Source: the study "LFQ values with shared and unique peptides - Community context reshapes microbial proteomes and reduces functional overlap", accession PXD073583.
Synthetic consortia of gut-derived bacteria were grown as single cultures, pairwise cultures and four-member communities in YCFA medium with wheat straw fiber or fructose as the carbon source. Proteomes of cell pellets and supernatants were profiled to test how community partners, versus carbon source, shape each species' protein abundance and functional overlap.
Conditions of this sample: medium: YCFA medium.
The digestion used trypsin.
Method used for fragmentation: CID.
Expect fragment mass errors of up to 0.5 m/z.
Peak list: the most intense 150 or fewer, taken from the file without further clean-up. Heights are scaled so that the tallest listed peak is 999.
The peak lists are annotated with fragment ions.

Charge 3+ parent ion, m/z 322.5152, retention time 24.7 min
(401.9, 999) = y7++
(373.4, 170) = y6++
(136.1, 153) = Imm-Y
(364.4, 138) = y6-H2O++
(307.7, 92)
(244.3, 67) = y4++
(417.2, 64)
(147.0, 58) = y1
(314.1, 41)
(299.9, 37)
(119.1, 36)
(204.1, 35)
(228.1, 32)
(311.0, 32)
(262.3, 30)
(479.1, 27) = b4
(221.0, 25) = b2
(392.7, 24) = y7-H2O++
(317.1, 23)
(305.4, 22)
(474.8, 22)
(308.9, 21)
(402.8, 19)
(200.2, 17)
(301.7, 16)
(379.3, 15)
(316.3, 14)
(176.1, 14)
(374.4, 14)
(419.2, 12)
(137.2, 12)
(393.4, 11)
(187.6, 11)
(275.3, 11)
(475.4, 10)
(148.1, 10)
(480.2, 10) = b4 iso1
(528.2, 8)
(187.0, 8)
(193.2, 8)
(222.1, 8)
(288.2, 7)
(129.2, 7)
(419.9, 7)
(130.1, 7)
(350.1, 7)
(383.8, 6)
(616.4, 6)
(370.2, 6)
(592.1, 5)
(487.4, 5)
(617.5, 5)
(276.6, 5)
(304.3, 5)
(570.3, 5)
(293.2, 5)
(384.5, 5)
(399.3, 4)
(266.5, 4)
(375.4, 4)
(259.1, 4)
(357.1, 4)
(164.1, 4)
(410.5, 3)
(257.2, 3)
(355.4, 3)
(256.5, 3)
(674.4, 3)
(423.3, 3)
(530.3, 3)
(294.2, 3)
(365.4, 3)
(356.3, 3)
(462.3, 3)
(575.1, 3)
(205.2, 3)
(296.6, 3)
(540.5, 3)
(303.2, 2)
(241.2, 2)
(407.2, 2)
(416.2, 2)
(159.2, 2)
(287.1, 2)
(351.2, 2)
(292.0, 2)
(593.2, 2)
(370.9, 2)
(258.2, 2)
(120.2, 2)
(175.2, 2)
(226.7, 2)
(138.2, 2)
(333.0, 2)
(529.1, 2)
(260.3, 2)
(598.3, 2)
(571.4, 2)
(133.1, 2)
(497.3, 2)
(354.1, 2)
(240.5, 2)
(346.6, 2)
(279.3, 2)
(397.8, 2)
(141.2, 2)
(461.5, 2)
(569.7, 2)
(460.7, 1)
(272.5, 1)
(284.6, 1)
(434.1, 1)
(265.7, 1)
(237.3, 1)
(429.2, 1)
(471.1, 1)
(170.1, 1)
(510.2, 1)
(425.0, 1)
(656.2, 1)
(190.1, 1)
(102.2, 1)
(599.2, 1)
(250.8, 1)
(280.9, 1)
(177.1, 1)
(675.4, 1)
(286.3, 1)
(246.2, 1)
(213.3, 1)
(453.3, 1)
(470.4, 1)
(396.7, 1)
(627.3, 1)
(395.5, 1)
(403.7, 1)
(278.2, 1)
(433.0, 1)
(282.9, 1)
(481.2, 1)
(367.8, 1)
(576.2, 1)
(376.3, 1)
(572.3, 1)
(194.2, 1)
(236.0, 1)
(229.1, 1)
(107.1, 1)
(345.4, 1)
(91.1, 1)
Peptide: YGEELVKK
Probability correct: 0.99
Formula: C44H72N10O14 | Monoisotopic mass: 964.5229 Da | Precursor mass error: +0.9 ppm | Share of listed intensity explained: 63% | Bonds covered: 4 of 7 | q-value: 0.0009 | Stretches of unproven order: L5-K7